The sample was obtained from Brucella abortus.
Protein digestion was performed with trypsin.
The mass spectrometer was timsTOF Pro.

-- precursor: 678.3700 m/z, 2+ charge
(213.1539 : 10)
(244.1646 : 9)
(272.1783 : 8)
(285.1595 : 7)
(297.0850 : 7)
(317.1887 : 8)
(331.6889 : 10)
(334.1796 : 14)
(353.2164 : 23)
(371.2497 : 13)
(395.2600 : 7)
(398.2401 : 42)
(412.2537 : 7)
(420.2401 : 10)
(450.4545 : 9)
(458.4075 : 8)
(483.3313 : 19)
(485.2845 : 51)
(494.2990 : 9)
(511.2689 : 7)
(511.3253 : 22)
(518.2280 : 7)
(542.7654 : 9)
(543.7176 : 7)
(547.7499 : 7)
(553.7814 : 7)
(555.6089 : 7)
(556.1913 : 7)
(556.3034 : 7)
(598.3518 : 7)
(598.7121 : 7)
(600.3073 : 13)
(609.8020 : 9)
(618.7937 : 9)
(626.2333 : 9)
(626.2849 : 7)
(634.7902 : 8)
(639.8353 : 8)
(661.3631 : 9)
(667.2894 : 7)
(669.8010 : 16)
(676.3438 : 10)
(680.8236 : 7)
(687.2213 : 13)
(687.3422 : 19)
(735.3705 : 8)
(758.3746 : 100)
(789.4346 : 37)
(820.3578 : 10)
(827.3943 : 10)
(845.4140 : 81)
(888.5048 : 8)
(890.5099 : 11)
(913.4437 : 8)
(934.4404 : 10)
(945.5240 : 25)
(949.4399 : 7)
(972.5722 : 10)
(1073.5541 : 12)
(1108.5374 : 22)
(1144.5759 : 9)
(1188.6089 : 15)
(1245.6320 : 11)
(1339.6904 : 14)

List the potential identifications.
IVANISASDPAAAR
Assignment confidence: 0.99
Could also be: none found

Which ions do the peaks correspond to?
y(3) 317.1887
b(4) 398.2401
a(5) 483.3313
y(5) 485.2845
b(5)-NH3 494.2990
b(5) 511.3253
b(6) 598.3518
y(6) 600.3073
y(7) 687.3422
y(8) 758.3746
y(9)-H2O 827.3943
y(9) 845.4140